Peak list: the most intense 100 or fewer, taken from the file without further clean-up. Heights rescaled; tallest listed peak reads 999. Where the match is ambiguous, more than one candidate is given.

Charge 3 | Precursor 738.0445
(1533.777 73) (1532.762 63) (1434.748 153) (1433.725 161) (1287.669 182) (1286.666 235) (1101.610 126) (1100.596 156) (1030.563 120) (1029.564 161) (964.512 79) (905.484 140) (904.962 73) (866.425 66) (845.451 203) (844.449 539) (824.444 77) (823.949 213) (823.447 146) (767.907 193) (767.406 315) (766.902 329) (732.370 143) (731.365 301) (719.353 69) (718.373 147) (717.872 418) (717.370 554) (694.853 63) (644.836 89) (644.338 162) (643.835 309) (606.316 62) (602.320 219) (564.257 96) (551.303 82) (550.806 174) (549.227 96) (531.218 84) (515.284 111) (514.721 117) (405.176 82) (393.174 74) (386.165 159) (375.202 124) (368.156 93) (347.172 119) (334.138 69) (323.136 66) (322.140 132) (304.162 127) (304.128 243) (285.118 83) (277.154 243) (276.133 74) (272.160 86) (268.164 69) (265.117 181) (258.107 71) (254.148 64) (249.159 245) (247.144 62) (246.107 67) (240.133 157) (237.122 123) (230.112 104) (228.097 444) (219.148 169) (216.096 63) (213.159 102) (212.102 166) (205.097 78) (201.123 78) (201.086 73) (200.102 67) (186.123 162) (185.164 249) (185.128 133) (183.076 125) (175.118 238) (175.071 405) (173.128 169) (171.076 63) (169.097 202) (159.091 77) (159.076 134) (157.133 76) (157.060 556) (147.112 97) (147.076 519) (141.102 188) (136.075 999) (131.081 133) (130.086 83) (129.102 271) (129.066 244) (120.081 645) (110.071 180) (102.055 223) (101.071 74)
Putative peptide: SASGTYIVFGEAK[+57.0215]LENLAER
Reliability: 0.90
Runners-up: -
Chemical formula: C97H154N26O33
Monoisotopic mass: 2211.1172 Da
Matched intensity: 67%
Bond coverage: 14 of 19
Protein: Nascent polypeptide-associated complex subunit alpha (DASC09_053080, A0AAV5QST2)
Neutral mass: 2211.112 Da
Stretches of unproven order: S1-A2, G4-Y6, G10-E11, N16-L17
Peak identities: imm E at 102.055, imm F at 120.081, a_2 at 131.081, imm Y at 136.075, internal LA-CO at 157.133, b_2 at 159.076, y_1 at 175.118, internal EA-H2O at 183.076, internal LA at 185.128, internal IV-CO at 185.164, internal EA at 201.086, internal FG at 205.097, internal IV at 213.159, internal ASG at 216.096, internal VF-CO at 219.148, b_3-H2O at 228.097, internal TY-CO at 237.122, b_3 at 246.107, internal VF at 247.144, internal YI-CO at 249.159, internal GEA at 258.107, internal TY at 265.117, internal YI at 277.154, b_4-H2O at 285.118, internal GTY-H2O at 304.128, y_2 at 304.162, internal GTY at 322.140, internal FGE at 334.138, y_3 at 375.202, b_5-H2O at 386.165, internal FGEA at 405.176, y_8++ at 515.284, b_6-H2O at 549.227, y_9++ at 550.806, y_9++ M+1 at 551.303, y_5 at 602.320, y_10-H2O++ at 606.316, y_11++ at 643.835, y_11++ M+1 at 644.338, y_11++ M+2 at 644.836, y_12++ at 717.370, y_12++ M+1 at 717.872, y_12++ M+2 at 718.373, y_6 at 731.365, y_6 M+1 at 732.370, y_13++ at 766.902, y_13++ M+1 at 767.406, y_13++ M+2 at 767.907, y_14++ at 823.447, y_14++ M+1 at 823.949, y_14++ M+2 at 824.444, y_7 at 844.449, y_7 M+1 at 845.451, y_8 at 1029.564, y_8 M+1 at 1030.563, y_9 at 1100.596, y_11 at 1286.666, y_11 M+1 at 1287.669, y_12 at 1433.725

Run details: Source organism: Saccharomycopsis capsularis. Sample conditions: strain: CBS7262; material: cells; time: vegetative growth, 3 days; medium: YPD agar. The proteins underwent trypsin digestion. Acquired on Q Exactive with HCD.